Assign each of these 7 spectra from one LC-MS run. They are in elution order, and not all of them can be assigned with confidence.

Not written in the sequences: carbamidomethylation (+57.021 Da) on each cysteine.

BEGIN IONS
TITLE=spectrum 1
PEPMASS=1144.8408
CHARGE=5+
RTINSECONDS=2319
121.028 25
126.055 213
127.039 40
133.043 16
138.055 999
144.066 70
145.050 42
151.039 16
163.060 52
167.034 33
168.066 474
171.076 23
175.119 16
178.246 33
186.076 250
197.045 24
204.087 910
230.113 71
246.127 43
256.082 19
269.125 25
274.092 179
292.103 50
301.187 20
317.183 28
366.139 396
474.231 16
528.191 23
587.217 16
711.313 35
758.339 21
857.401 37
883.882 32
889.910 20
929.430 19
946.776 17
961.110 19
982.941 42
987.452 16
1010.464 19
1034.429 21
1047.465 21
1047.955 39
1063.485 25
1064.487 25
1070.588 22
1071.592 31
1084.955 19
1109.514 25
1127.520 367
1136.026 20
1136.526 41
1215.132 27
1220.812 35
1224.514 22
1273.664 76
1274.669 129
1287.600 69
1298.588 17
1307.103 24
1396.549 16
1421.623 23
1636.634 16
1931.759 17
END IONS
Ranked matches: no confident match

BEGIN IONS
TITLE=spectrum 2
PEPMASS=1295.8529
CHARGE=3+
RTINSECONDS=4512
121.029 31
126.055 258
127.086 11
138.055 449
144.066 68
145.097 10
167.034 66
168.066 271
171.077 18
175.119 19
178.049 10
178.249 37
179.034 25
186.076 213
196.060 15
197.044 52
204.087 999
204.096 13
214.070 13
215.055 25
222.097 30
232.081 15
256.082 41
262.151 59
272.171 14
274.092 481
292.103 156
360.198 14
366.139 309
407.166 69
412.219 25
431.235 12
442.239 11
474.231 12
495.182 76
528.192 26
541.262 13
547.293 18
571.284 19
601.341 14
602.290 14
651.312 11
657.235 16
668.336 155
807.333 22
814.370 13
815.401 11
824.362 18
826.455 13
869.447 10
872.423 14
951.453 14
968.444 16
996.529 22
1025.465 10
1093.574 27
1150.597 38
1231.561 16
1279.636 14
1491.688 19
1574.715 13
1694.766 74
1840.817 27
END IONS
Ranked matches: {"FEN[Glycan:HexNAc5Hex4Fuc1NeuAc2]QTGFPPPDSR via the M+2 peak": "high"}
Calculated mass: 3882.5359 Da | Intensity explained: 75% | Stretches of unproven order: F1-T5, P10-D11
Fragment matches:
ion	m/z
oxonium HexNAc	204.09
oxonium NeuAc-H2O	274.09
oxonium HexNAc fragment	138.06
oxonium HexHexNAc	366.14
oxonium HexNAc-2H2O	168.07
oxonium HexNAc-H2O	186.08
oxonium NeuAc	292.10
y6+	668.34
Y1+	1694.77
oxonium HexNAc fragment	144.07
y2+	262.15
Y1+Fuc+	1840.82
oxonium Hex2HexNAc	528.19
b7-NH3+	807.33
Y0+	1491.69
y5+	571.28
y1+	175.12
b7+	824.36
oxonium HexHexNAcNeuAc	657.24
y8+	872.42
y4+	474.23
y6-NH3+	651.31
y7+	815.40

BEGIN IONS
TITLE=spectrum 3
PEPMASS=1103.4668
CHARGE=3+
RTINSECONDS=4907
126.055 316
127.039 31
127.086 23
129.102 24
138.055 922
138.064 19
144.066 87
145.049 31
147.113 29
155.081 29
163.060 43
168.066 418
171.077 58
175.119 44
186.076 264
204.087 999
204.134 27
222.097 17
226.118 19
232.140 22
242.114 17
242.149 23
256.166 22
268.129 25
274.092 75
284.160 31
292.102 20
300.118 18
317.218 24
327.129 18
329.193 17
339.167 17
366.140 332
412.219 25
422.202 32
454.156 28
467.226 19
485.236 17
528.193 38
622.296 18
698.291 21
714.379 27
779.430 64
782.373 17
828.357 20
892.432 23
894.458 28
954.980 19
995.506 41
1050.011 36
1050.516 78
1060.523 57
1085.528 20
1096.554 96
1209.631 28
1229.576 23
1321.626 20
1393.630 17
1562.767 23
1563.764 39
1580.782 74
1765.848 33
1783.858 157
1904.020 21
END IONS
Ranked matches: {"EAGNITTDGYEILGK with an N-glycan of about 1728 Da, composition not settled": "high"}
Fragment matches:
ion	m/z
oxonium HexNAc	204.09
oxonium HexNAc fragment	138.06
oxonium HexNAc-2H2O	168.07
oxonium HexHexNAc	366.14
oxonium HexNAc-H2O	186.08
Y1+	1783.86
y10+	1096.55
oxonium HexNAc fragment	144.07
Y0+	1580.78
y7+	779.43
y9+	995.51
oxonium Hex2HexNAc	528.19
y1+	147.11
y8+	894.46
y11+	1209.63
y2+	204.13
y3+	317.22
y1-H2O+	129.10
Y1++	892.43
b5-H2O+	467.23
b5+	485.24

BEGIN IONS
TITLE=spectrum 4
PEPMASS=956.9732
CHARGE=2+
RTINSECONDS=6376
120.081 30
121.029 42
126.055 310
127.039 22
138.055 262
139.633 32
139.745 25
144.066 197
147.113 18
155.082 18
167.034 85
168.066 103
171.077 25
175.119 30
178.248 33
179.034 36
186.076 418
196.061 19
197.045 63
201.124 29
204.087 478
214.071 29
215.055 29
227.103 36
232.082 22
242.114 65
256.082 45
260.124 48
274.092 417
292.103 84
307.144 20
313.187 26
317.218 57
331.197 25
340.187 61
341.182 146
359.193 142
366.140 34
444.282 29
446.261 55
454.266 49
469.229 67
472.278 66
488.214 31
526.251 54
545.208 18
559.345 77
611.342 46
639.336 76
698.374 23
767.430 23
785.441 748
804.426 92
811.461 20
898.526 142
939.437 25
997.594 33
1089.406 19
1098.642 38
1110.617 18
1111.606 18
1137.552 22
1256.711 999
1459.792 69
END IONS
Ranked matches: {"SATVIPEIEGIK with O-linked sugar of composition HexNAc1Hex1NeuAc1 (+656.228 Da); the site is not settled": "high"}
Fragment matches:
ion	m/z
Y0+	1256.71
y7+	785.44
oxonium HexNAc	204.09
oxonium HexNAc-H2O	186.08
oxonium NeuAc-H2O	274.09
oxonium HexNAc fragment	138.06
oxonium HexNAc fragment	144.07
b4-H2O+	341.18
y8+	898.53
b4+	359.19
oxonium HexNAc-2H2O	168.07
oxonium NeuAc	292.10
y5+	559.35
int PEIEGI	639.34
Y1+	1459.79
int PEIE	469.23
b5+	472.28
b3-H2O+	242.11
int IPE	340.19
y3+	317.22
y4+	446.26
int PEIEG	526.25
b5-H2O+	454.27
b3+	260.12
y10+	1098.64
int PE	227.10
oxonium HexHexNAc	366.14
y9+	997.59
a5+	444.28
int TV	201.12
a4+	331.20
b7+	698.37
y7-H2O+	767.43
b8+	811.46
y1+	147.11

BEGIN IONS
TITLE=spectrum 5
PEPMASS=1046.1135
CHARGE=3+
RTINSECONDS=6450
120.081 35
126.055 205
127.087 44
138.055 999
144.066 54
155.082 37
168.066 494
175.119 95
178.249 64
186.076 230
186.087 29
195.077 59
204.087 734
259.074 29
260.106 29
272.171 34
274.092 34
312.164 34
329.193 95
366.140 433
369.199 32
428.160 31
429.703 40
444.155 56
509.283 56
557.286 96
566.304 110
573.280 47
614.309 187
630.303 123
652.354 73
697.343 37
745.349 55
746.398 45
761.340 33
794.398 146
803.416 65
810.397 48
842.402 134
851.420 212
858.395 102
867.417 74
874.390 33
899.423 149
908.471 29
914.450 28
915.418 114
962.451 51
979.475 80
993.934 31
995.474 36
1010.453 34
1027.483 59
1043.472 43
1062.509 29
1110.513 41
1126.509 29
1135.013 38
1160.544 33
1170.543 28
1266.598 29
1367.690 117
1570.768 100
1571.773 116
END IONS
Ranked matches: no confident match

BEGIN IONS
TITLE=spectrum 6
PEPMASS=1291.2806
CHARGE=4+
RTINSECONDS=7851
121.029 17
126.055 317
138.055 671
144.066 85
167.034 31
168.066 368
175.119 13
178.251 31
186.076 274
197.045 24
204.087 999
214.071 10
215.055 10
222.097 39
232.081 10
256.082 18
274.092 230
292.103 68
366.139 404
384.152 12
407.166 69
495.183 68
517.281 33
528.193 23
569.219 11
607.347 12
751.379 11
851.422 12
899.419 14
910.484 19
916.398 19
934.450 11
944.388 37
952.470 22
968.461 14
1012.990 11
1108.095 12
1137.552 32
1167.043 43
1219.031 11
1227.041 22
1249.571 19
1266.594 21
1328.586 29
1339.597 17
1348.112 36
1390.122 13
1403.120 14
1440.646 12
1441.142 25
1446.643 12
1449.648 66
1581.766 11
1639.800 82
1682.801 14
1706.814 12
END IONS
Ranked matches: unknown

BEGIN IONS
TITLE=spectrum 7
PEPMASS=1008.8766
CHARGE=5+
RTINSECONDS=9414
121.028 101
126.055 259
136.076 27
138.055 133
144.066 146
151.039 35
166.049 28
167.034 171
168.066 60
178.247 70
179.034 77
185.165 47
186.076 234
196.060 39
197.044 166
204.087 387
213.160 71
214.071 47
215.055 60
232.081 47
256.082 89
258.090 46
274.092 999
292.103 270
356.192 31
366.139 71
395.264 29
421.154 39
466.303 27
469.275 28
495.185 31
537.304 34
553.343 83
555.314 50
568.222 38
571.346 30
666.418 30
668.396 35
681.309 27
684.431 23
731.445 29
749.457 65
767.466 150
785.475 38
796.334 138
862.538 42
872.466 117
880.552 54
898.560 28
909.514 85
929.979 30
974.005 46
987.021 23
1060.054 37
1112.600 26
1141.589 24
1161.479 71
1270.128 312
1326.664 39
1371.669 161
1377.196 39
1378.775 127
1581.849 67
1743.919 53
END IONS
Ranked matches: no confident match

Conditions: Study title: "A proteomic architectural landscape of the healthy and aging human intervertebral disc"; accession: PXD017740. Species sampled: Homo sapiens. Conditions of this sample: material: intervertebral disc; extract: 4M guanidine hydrochloride extract, tryptic peptides; fraction: high pH reversed-phase fraction 2. Digestion: trypsin. MS instrument: Orbitrap Fusion Lumos | fragmentation: HCD.